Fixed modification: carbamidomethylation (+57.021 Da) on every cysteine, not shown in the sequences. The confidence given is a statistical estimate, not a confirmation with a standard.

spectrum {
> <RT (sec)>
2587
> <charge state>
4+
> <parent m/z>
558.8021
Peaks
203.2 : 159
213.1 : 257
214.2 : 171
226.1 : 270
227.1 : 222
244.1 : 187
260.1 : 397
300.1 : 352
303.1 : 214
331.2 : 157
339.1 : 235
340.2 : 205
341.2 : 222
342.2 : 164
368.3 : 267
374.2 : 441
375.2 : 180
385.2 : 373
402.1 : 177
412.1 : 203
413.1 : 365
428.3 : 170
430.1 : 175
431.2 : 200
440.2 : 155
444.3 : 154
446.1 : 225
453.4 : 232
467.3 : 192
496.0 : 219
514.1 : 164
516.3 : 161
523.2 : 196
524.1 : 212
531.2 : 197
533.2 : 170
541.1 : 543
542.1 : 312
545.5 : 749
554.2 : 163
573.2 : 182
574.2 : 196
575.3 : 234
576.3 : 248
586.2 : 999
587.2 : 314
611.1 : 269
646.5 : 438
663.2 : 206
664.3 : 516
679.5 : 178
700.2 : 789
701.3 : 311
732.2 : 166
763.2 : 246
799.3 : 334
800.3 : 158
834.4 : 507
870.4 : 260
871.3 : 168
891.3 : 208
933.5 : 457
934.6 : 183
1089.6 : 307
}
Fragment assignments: y3 (303.1) | y4 (374.2) | b9(2+) (467.3) | b11(2+) (545.5) | prec-18(4+) (554.2) | y6 (586.2) | y6 M+1 (587.2) | b13(2+) (646.5) | b6 (664.3) | y7 (700.2) | y7 M+1 (701.3) | y8 (799.3) | y8 M+1 (800.3) | b8 (834.4) | y9 (870.4) | y9 M+1 (871.3) | b9 (933.5) | b9 M+1 (934.6) | b11 (1089.6)
ID: ALVDHQVAVVGMAAAVNPDAGVK, probability 99%
Formula: C97H162N28O30S | Theoretical neutral mass: 2231.1732 Da | Precursor error: +2.7 ppm | Explained intensity: 42% | Source protein: Phosphate-binding protein PstS (pstS, P46338) | Observed mass: 2231.179 Da | Stretches of unproven order: A1-Q6, V7-A8, V10-G11, M12-A13, P18-D19, G21-K23

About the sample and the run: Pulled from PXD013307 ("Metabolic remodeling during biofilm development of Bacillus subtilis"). The sample derives from Bacillus subtilis subsp. subtilis NCIB 3610 = ATCC 6051 = DSM 10. Peptides were generated by digestion with trypsin. Peptide fragmentation: HCD. Fragment m/z values are accurate only to about 0.5.